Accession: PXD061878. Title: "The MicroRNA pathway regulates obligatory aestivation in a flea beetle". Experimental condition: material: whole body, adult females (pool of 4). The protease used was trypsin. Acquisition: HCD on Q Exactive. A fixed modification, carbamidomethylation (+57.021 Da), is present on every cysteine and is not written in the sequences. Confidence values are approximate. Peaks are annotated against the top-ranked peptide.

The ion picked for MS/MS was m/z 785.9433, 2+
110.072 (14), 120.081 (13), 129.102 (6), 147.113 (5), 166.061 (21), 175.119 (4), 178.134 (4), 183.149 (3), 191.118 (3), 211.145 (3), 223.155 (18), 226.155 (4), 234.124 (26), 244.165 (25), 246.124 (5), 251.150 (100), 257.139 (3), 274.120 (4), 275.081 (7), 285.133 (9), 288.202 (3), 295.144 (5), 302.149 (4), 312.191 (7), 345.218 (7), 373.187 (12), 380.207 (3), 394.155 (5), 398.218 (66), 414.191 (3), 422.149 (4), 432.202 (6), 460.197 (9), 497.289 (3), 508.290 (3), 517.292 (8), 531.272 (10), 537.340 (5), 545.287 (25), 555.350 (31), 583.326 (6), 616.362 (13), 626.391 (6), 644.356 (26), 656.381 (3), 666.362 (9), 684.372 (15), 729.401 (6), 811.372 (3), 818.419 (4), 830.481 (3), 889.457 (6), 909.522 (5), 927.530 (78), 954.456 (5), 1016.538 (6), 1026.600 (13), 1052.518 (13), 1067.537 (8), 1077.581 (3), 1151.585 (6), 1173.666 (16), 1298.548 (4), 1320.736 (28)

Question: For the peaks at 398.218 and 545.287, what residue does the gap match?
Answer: The difference is 147.069, which corresponds to phenylalanine (F), residue mass 147.068.

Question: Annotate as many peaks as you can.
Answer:
147.11	y1 +K
244.17	y2 +P
345.22	y3 +T
555.35	y5 +PL
626.39	y6 +A
830.48	y8 +GF
927.53	y9 +P
1026.60	y10 +V
1173.67	y11 +F
1320.74	y12 +F
729.40	y13 2+ +H
251.15	b2 +LH
398.22	b3 +F
545.29	b4 +F
644.36	b5 +V
1016.54	b9
129.10	y1-H2O
226.16	y2-H2O
537.34	y5-H2O
909.52	y9-H2O
380.21	b3-H2O
223.16	a2
517.29	a4
616.36	a5
183.15	int PL-CO
211.15	int PL
257.14	int HF-CO
285.13	int HF
295.14	int FF
302.15	int PGF
312.19	int PLT
373.19	int PGFA
432.20	int HFF
531.27	int HFFV
583.33	int PGFAPL
110.07	Imm-H
120.08	Imm-F

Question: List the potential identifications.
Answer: LHFFVPGFAPLTPK [confident, 99%]

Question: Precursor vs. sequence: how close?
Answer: The mass error is +0.8 ppm, as the calculated m/z is 785.9427.

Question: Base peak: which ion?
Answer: m/z 251.150, ion b2, the first 2 residues (LH), charge 1+.